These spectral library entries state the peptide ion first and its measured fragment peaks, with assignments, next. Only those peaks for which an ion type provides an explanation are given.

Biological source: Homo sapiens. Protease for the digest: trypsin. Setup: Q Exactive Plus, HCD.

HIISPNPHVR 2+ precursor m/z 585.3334
158.093 (I=0.08) <y1-NH3>
175.119 (I=0.39) <y1>
201.124 (I=0.06) <internal IS>
212.103 (I=0.09) <internal PN>
223.156 (I=1.00) <a2>
235.120 (I=0.09) <internal PH>
251.150 (I=0.50) <b2>
346.224 (I=0.17) <b3-H2O>
491.279 (I=0.09) <y4-NH3>
719.397 (I=0.15) <y6>
806.428 (I=0.25) <y7>
919.512 (I=0.71) <y8>
1032.598 (I=0.14) <y9>
Posterior probability: 99%

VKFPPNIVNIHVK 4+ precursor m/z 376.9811
120.081 (I=0.48) <F immonium>
129.103 (I=1.00) <y1-H2O>
130.087 (I=0.16) <y1-NH3>
147.113 (I=0.19) <y1>
228.171 (I=0.19) <b2>
229.155 (I=0.10) <y2-NH3>
246.182 (I=0.14) <y2>
276.171 (I=0.11) <b5-H2O++>
309.156 (I=0.22) <internal PPN>
365.193 (I=0.31) <internal NIH>
373.224 (I=0.13) <internal KFP>
375.240 (I=0.23) <b3>
383.241 (I=0.31) <y3>
422.240 (I=0.09) <internal PPNI>
464.262 (I=0.27) <internal VNIH>
472.294 (I=0.09) <b4>
496.326 (I=0.13) <y4>
593.343 (I=0.11) <y5-NH3>
610.368 (I=0.44) <y5>
709.437 (I=0.26) <y6>
Posterior probability: 99%